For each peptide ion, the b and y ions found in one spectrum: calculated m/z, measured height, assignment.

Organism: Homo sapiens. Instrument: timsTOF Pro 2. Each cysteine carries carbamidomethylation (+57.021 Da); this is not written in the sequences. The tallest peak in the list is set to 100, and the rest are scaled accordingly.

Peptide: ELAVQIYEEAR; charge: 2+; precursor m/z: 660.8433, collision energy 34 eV
m/z=243.134 | h=44 | annotation=b2
m/z=314.171 | h=57 | annotation=b3
m/z=375.199 | h=34 | annotation=y3
m/z=413.239 | h=21 | annotation=b4
m/z=504.241 | h=100 | annotation=y4
m/z=541.298 | h=7 | annotation=b5
m/z=654.382 | h=17 | annotation=b6
m/z=667.305 | h=74 | annotation=y5
m/z=780.389 | h=32 | annotation=y6
m/z=908.447 | h=94 | annotation=y7
m/z=1007.516 | h=31 | annotation=y8
m/z=1078.553 | h=29 | annotation=y9

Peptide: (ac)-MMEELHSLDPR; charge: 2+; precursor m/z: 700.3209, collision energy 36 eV
m/z=272.172 | h=100 | annotation=y2
m/z=305.099 | h=42 | annotation=b2
m/z=434.141 | h=75 | annotation=b3
m/z=563.184 | h=65 | annotation=b4
m/z=587.315 | h=68 | annotation=y5
m/z=676.268 | h=79 | annotation=b5
m/z=724.374 | h=44 | annotation=y6
m/z=813.327 | h=75 | annotation=b6
m/z=837.458 | h=37 | annotation=y7
m/z=900.359 | h=61 | annotation=b7
m/z=966.500 | h=23 | annotation=y8
m/z=1013.443 | h=21 | annotation=b8
m/z=1095.543 | h=56 | annotation=y9
m/z=1128.470 | h=95 | annotation=b9

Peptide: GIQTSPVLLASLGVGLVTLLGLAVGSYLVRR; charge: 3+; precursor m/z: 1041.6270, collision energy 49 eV
m/z=299.171 | h=77 | annotation=b3
m/z=400.219 | h=49 | annotation=b4
m/z=487.251 | h=12 | annotation=b5
m/z=652.396 | h=62 | annotation=y12(2+)
m/z=683.372 | h=22 | annotation=b7
m/z=865.538 | h=55 | annotation=y16(2+)
m/z=943.583 | h=33 | annotation=y18(2+)
m/z=972.094 | h=55 | annotation=y19(2+)
m/z=1028.636 | h=55 | annotation=y20(2+)
m/z=1072.152 | h=43 | annotation=y21(2+)
m/z=1107.670 | h=82 | annotation=y22(2+)
m/z=1164.212 | h=16 | annotation=y23(2+)
m/z=1190.700 | h=11 | annotation=y11
m/z=1220.754 | h=79 | annotation=y24(2+)
m/z=1318.815 | h=100 | annotation=y26(2+)
m/z=1362.331 | h=30 | annotation=y27(2+)
m/z=1412.855 | h=46 | annotation=y28(2+)

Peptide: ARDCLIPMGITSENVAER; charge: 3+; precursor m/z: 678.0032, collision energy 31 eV
m/z=375.199 | h=100 | annotation=y3
m/z=503.203 | h=18 | annotation=b4
m/z=564.289 | h=22 | annotation=b10(2+)
m/z=652.319 | h=69 | annotation=y12(2+)
m/z=729.371 | h=96 | annotation=b6
m/z=804.385 | h=47 | annotation=y7
m/z=905.432 | h=18 | annotation=y8
m/z=1075.538 | h=87 | annotation=y10

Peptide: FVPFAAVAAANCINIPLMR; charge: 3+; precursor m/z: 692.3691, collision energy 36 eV
m/z=306.159 | h=17 | annotation=y2
m/z=516.296 | h=100 | annotation=y4
m/z=629.380 | h=6 | annotation=y5
m/z=633.340 | h=17 | annotation=b6
m/z=743.423 | h=64 | annotation=y6
m/z=803.445 | h=13 | annotation=b8
m/z=856.507 | h=24 | annotation=y7
m/z=874.482 | h=14 | annotation=b9
m/z=1016.538 | h=16 | annotation=y8
m/z=1201.618 | h=6 | annotation=y10
m/z=1219.593 | h=28 | annotation=b12
m/z=1272.655 | h=19 | annotation=y11
m/z=1343.692 | h=13 | annotation=y12
m/z=1513.798 | h=16 | annotation=y14
m/z=1584.835 | h=17 | annotation=y15

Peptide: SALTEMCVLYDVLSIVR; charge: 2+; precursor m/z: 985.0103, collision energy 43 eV
m/z=373.208 | h=45 | annotation=b4
m/z=387.271 | h=65 | annotation=y3
m/z=474.303 | h=92 | annotation=y4
m/z=502.251 | h=38 | annotation=b5
m/z=587.388 | h=95 | annotation=y5
m/z=686.456 | h=38 | annotation=y6
m/z=793.322 | h=43 | annotation=b7
m/z=801.483 | h=38 | annotation=y7
m/z=892.390 | h=18 | annotation=b8
m/z=964.546 | h=87 | annotation=y8
m/z=1077.630 | h=42 | annotation=y9
m/z=1168.538 | h=20 | annotation=b10
m/z=1176.699 | h=55 | annotation=y10
m/z=1283.565 | h=18 | annotation=b11
m/z=1336.729 | h=100 | annotation=y11
m/z=1467.770 | h=20 | annotation=y12
m/z=1596.812 | h=47 | annotation=y13

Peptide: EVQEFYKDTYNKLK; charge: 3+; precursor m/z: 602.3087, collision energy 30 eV
m/z=357.177 | h=13 | annotation=b3
m/z=505.287 | h=76 | annotation=y8(2+)
m/z=520.240 | h=13 | annotation=b8(2+)
m/z=586.819 | h=60 | annotation=y9(2+)
m/z=633.288 | h=70 | annotation=b5
m/z=660.353 | h=100 | annotation=y10(2+)
m/z=724.875 | h=12 | annotation=y11(2+)
m/z=766.446 | h=11 | annotation=y6
m/z=788.904 | h=42 | annotation=y12(2+)
m/z=881.473 | h=11 | annotation=y7
m/z=1009.568 | h=12 | annotation=y8

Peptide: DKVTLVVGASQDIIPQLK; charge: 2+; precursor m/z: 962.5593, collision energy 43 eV
m/z=260.197 | h=42 | annotation=y2
m/z=343.198 | h=36 | annotation=b3
m/z=444.245 | h=61 | annotation=b4
m/z=485.308 | h=100 | annotation=y4
m/z=557.329 | h=90 | annotation=b5
m/z=598.392 | h=26 | annotation=y5
m/z=656.398 | h=41 | annotation=b6
m/z=711.476 | h=17 | annotation=y6
m/z=755.466 | h=43 | annotation=b7
m/z=812.488 | h=8 | annotation=b8
m/z=826.503 | h=9 | annotation=y7
m/z=883.525 | h=18 | annotation=b9
m/z=954.562 | h=10 | annotation=y8
m/z=970.557 | h=20 | annotation=b10
m/z=1041.594 | h=52 | annotation=y9
m/z=1112.631 | h=8 | annotation=y10
m/z=1169.652 | h=41 | annotation=y11
m/z=1268.721 | h=32 | annotation=y12
m/z=1326.726 | h=8 | annotation=b13
m/z=1367.789 | h=8 | annotation=y13
m/z=1439.810 | h=45 | annotation=b14
m/z=1581.921 | h=8 | annotation=y15
m/z=1664.922 | h=39 | annotation=b16

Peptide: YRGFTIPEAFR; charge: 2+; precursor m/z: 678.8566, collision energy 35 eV
m/z=320.172 | h=100 | annotation=b2
m/z=393.224 | h=88 | annotation=y3
m/z=522.267 | h=48 | annotation=y4
m/z=619.320 | h=11 | annotation=y5
m/z=625.309 | h=70 | annotation=b5
m/z=732.404 | h=65 | annotation=y6
m/z=738.393 | h=41 | annotation=b6
m/z=833.452 | h=29 | annotation=y7
m/z=835.446 | h=27 | annotation=b7
m/z=964.489 | h=27 | annotation=b8
m/z=1035.526 | h=14 | annotation=b9
m/z=1037.542 | h=54 | annotation=y9
m/z=1182.594 | h=25 | annotation=b10

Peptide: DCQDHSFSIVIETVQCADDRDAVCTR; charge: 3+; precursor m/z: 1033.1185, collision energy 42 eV
m/z=439.219 | h=100 | annotation=y7(2+)
m/z=496.733 | h=65 | annotation=y8(2+)
m/z=519.150 | h=32 | annotation=b4
m/z=589.765 | h=56 | annotation=y10(2+)
m/z=606.303 | h=39 | annotation=y5
m/z=656.209 | h=32 | annotation=b5
m/z=743.241 | h=30 | annotation=b6
m/z=954.931 | h=76 | annotation=y16(2+)
m/z=1004.465 | h=68 | annotation=y17(2+)
m/z=1104.523 | h=15 | annotation=y19(2+)
m/z=1178.522 | h=76 | annotation=y10
m/z=1411.645 | h=56 | annotation=y24(2+)